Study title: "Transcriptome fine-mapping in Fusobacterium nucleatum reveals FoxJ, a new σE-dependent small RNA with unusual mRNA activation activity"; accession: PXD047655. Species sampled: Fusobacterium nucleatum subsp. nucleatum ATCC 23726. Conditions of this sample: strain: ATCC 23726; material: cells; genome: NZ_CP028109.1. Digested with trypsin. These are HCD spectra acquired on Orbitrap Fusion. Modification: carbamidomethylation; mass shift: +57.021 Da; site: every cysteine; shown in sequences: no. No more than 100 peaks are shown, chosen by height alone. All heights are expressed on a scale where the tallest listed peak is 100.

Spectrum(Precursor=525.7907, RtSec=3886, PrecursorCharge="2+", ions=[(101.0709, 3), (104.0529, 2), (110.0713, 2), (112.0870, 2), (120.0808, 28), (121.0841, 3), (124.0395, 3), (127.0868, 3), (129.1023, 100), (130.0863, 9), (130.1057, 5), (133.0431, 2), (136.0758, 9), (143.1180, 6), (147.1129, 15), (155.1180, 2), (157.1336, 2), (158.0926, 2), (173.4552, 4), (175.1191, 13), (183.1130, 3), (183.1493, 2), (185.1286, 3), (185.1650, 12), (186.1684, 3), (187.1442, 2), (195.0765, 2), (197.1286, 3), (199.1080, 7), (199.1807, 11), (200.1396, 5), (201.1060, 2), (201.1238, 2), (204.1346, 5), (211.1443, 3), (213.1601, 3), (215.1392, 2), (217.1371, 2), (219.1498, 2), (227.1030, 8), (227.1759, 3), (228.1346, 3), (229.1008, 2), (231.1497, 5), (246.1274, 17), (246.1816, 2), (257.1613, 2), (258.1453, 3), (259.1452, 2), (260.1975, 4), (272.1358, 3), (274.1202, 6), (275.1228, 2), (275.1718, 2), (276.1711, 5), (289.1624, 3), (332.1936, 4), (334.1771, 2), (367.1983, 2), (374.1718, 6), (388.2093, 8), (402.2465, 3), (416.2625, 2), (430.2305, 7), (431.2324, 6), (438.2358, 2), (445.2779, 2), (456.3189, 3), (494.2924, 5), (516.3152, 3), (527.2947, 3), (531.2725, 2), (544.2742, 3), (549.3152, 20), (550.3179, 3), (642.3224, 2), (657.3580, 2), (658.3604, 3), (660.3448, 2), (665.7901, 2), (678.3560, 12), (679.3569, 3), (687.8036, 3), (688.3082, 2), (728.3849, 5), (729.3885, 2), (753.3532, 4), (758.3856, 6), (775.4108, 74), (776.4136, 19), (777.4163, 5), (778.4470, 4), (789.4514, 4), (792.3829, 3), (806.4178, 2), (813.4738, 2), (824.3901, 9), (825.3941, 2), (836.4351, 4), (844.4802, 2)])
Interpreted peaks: 175.1191 y1, 289.1624 y2, 402.2465 y3, 549.3152 y4, 678.3560 y5, 775.4108 y6, 388.2093 y6²⁺, 276.1711 b2, 158.0926 y1-NH3, 272.1358 y2-NH3, 660.3448 y5-H2O, 758.3856 y6-NH3, 259.1452 b2-NH3, 374.1718 internal-PEF, 112.0870 imm(R-NH3), 120.0808 imm(F), 121.0841 imm(F) iso1, 550.3179 y4 iso1, 679.3569 y5 iso1, 776.4136 y6 iso1, 777.4163 y6 iso2
Top hit: FKPEFLNR
Match probability: 99%
Modified residues: none; Elemental formula: C50H75N13O12; Precursor error: +1.0 ppm; Source protein: Chaperone protein ClpB (clpB, Q8RHQ8); Location: 748-755; Protein's organism: Fusobacterium nucleatum; Order not fixed by the main ion series: F1-K2
Further peaks fit a co-eluting peptide: CIYVAIGQK, charge 2, m/z 526.29; its peaks: 147.1129 y1, 274.1202 b2, 275.1718 y2, 332.1936 y3, 445.2779 y4, 516.3152 y5, 778.4470 y7